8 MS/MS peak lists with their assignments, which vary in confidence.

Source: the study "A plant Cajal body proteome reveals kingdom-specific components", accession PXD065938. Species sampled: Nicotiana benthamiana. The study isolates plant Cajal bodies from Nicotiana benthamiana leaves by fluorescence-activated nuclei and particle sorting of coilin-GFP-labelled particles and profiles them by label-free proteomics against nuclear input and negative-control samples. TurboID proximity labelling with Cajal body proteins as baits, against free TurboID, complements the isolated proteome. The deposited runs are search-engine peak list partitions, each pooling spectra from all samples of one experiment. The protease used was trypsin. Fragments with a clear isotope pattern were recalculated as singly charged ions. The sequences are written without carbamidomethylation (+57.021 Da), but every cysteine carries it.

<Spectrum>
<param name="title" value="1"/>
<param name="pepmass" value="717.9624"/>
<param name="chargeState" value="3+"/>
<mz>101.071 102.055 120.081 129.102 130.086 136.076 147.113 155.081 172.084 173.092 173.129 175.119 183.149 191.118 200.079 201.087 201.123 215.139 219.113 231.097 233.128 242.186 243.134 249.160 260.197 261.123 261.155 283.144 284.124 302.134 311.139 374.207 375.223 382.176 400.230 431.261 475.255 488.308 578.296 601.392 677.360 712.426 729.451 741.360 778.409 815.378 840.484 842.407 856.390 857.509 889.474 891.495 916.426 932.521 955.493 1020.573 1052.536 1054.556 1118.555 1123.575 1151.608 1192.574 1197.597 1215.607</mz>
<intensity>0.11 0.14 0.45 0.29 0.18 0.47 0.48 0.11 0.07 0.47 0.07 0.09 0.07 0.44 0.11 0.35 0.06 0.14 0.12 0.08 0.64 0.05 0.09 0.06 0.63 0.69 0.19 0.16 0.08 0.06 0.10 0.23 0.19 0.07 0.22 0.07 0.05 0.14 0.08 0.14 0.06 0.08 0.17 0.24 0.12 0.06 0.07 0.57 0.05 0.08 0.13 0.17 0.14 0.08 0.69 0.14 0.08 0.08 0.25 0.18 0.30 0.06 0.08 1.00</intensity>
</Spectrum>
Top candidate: unknown

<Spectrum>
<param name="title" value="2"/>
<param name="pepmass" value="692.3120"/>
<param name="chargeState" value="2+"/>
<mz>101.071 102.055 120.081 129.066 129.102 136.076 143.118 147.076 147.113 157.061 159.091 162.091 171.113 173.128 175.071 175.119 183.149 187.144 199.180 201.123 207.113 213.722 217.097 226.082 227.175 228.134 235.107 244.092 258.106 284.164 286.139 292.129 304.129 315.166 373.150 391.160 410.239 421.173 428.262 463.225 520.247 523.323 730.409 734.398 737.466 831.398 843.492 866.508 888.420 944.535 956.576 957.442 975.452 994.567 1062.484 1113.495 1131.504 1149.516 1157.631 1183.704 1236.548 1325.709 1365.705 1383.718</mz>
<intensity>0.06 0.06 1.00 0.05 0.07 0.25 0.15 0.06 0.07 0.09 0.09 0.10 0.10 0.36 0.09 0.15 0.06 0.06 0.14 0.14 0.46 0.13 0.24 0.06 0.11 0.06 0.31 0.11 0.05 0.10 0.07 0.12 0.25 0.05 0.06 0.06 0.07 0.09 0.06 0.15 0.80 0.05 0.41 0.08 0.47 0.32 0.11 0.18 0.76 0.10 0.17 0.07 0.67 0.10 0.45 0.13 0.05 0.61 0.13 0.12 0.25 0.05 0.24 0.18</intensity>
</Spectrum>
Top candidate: unassigned

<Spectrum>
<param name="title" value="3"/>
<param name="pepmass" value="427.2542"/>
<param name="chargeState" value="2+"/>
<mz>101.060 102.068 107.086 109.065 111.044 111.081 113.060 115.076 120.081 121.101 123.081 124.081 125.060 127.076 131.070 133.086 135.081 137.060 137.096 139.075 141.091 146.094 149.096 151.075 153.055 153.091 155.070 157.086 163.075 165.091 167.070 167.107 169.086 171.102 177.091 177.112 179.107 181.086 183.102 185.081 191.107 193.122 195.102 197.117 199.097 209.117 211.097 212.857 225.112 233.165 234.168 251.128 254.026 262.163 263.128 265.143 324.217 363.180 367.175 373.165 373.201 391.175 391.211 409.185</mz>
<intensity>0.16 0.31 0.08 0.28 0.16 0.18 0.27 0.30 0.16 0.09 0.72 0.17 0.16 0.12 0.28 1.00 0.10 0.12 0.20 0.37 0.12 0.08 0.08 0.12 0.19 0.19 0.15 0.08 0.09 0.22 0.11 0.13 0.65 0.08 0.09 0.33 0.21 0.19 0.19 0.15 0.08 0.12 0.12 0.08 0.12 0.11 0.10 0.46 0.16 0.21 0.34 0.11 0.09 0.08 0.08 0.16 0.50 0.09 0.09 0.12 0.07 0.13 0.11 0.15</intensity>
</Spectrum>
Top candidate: no peptide assigned

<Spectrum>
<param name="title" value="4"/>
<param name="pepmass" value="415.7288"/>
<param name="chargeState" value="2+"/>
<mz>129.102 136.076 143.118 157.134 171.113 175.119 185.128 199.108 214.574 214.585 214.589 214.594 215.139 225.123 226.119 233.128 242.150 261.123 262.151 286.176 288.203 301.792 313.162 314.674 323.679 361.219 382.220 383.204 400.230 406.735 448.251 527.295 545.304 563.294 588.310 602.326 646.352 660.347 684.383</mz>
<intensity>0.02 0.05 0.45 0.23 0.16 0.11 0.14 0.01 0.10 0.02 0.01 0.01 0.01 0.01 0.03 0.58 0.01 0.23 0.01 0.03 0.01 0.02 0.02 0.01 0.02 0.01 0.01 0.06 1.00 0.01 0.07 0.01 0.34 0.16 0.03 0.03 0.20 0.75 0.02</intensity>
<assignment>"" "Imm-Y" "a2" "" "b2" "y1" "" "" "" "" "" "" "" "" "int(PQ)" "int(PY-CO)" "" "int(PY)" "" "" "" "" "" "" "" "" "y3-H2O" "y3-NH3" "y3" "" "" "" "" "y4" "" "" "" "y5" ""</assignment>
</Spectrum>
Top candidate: AVPYPQR
Estimated probability: 0.75
Other candidates: another sequence or form, 0.25

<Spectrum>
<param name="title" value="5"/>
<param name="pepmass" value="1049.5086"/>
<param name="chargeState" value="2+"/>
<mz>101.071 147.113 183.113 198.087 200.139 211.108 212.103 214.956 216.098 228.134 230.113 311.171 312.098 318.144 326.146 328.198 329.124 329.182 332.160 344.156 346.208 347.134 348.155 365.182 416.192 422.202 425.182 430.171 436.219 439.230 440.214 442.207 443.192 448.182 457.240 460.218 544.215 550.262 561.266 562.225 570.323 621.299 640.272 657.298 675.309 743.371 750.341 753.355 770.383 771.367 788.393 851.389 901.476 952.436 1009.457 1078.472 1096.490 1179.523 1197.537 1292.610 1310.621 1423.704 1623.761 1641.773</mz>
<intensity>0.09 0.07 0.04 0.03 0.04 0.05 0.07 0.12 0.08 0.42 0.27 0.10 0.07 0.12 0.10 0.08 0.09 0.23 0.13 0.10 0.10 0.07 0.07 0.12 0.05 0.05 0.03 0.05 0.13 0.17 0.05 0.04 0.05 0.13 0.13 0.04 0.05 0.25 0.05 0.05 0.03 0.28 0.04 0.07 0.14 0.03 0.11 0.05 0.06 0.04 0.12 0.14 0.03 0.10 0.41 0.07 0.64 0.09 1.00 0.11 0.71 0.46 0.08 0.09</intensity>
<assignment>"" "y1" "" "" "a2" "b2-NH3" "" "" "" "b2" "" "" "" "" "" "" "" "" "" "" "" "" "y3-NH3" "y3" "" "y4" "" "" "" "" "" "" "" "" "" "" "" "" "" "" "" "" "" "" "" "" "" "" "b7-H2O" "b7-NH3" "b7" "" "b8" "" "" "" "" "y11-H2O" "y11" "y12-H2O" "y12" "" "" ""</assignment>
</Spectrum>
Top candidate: NLVSWTSIISGYAM[+15.9949]HGM[+15.9949]AK
Estimated probability: 0.45
Other candidates: another sequence or form, 0.55

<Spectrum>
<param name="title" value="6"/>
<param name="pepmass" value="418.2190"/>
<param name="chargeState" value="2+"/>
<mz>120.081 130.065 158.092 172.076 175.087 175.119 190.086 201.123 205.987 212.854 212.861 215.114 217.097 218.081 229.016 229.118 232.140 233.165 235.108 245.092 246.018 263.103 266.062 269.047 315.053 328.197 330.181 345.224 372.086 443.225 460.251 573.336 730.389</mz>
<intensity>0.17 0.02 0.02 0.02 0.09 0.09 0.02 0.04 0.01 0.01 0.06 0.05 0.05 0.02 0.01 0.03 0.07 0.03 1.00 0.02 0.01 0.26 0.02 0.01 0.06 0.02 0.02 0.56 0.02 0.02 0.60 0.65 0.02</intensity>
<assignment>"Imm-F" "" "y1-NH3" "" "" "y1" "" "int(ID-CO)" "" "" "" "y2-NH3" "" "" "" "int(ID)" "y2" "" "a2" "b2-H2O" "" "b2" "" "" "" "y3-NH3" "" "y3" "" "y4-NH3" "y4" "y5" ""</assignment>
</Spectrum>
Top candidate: DFIDIGR
Estimated probability: 0.95
Theoretical neutral mass: 834.4236 Da

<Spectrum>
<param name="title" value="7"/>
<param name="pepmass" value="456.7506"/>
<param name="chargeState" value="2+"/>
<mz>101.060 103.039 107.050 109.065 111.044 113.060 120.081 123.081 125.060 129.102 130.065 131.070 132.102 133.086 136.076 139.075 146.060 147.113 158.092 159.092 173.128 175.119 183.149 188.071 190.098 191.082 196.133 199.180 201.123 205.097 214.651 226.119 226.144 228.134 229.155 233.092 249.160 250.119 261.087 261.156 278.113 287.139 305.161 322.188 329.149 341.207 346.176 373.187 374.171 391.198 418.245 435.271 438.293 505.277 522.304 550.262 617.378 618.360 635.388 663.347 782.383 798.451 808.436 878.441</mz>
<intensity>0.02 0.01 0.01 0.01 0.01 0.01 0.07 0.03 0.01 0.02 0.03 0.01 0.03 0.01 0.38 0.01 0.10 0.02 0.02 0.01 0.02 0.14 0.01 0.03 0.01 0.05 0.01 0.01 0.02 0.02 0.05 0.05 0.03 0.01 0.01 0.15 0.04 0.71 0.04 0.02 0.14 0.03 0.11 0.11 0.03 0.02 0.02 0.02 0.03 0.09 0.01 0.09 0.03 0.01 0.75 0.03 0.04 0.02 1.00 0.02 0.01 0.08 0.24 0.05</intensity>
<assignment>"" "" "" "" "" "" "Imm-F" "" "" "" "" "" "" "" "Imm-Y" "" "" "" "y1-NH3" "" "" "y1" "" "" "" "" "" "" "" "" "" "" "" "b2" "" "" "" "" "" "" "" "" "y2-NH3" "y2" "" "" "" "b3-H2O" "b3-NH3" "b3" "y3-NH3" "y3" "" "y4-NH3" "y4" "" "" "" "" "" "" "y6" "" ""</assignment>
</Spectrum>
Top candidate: NIYSLFR
Estimated probability: 0.90
Theoretical neutral mass: 911.4865 Da

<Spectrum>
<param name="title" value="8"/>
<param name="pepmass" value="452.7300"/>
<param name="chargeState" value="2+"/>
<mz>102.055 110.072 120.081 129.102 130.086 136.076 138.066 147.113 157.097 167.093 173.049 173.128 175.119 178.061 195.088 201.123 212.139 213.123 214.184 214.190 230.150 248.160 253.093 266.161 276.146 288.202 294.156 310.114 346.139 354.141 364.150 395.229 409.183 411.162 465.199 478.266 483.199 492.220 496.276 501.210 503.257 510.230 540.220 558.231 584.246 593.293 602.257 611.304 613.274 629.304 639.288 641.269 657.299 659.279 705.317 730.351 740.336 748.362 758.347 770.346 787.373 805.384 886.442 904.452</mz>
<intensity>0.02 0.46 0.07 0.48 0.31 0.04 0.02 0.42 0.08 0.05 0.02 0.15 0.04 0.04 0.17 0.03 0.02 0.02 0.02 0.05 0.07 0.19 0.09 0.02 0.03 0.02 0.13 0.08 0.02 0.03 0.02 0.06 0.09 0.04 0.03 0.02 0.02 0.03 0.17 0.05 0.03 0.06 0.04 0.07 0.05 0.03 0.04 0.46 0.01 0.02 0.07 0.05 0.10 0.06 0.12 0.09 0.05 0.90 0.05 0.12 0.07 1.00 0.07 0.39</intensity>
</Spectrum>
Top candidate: unknown